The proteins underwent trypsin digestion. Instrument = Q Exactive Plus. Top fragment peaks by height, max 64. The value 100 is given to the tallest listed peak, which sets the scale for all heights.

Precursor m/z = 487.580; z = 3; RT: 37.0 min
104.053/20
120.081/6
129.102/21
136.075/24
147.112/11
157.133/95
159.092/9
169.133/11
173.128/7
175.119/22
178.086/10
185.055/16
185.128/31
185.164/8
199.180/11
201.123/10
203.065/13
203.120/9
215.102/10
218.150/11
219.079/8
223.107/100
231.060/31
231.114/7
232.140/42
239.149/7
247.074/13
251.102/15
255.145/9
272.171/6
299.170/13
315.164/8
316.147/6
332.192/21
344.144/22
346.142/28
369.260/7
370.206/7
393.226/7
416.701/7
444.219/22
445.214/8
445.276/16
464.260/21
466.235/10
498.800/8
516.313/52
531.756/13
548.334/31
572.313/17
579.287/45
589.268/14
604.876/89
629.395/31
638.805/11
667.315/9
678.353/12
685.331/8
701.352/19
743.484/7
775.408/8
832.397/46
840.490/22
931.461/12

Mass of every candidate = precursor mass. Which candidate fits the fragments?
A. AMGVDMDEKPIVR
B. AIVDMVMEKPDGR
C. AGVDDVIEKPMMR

Answer: B
Match counts for b and y ions: 1 for A, 13 for B and 1 for C.

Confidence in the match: 99%
Identified fragments: 175.119: y1, 232.140: y2, 444.219: y4, 572.313: y5, 701.352: y6, 832.397: y7, 416.701: y7(2+), 931.461: y8, 466.235: y8(2+), 531.756: y9(2+), 589.268: y10(2+), 638.805: y11(2+), 185.128: b2, 157.133: a2, 346.142: internal VDM, 104.053: imm. M